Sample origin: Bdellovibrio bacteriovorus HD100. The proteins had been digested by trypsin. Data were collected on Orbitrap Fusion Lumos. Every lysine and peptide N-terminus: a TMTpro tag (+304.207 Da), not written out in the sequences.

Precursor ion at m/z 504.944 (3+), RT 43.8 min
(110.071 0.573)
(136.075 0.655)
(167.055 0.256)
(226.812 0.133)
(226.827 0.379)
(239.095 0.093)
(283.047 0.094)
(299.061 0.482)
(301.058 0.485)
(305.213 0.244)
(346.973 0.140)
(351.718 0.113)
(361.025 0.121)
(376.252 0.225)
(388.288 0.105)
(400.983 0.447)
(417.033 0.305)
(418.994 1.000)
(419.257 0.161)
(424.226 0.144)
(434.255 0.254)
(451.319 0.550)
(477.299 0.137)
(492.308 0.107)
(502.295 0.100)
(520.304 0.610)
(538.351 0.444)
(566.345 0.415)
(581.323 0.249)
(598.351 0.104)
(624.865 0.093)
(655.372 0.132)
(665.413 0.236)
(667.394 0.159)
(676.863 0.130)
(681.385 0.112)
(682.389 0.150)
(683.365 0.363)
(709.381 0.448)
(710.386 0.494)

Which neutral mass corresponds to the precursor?
1511.810 Da, found by subtracting 1.00728 from the m/z and multiplying the difference by 3.

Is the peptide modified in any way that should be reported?
No, nothing to report.

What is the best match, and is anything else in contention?
NTYYESK, very strong

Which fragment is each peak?
| m/z | ion |
|---|---|
| 136.075 | Imm-Y |
| 305.213 | whole tag |
| 419.257 | b1 |
| 451.319 | y1 |
| 492.308 | a2 |
| 502.295 | b2-H2O |
| 520.304 | b2 |
| 538.351 | y2 |
| 655.372 | a3 |
| 667.394 | y3 |
| 683.365 | b3 |

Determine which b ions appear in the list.
b1, b2 and b3.

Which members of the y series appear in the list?
y1, y2 and y3.